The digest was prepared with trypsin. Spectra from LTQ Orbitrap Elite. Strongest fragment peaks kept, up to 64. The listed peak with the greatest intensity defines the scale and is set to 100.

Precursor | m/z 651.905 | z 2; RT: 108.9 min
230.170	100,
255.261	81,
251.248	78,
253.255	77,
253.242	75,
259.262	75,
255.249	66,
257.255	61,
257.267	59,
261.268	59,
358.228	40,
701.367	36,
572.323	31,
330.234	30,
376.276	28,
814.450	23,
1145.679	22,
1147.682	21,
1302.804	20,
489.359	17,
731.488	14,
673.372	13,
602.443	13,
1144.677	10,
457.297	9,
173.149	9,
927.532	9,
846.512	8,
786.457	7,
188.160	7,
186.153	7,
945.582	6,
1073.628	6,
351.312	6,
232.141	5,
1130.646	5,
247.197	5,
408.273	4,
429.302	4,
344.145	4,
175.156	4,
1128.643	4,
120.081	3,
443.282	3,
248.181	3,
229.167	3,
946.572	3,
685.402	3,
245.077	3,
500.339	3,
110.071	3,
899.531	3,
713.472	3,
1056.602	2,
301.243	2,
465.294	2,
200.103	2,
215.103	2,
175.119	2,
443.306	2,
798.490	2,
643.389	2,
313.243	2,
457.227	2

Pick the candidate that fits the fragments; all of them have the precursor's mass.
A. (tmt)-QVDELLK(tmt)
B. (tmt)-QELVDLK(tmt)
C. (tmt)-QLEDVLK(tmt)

Option A.

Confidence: secure
Fragment assignments: 230.170 is whole tag | 358.228 is b1 | 701.367 is b4 | 572.323 is b3 | 330.234 is a1 | 376.276 is y1 | 814.450 is b5 | 1302.804 is prec | 489.359 is y2 | 731.488 is y4 | 673.372 is a4 | 602.443 is y3 | 457.297 is b2 | 927.532 is b6 | 846.512 is y5 | 786.457 is a5 | 945.582 is y6 | 429.302 is a2 | 344.145 is internal VDE | 713.472 is y4-H2O | 643.389 is prec-NH3^2 | 457.227 is internal VDEL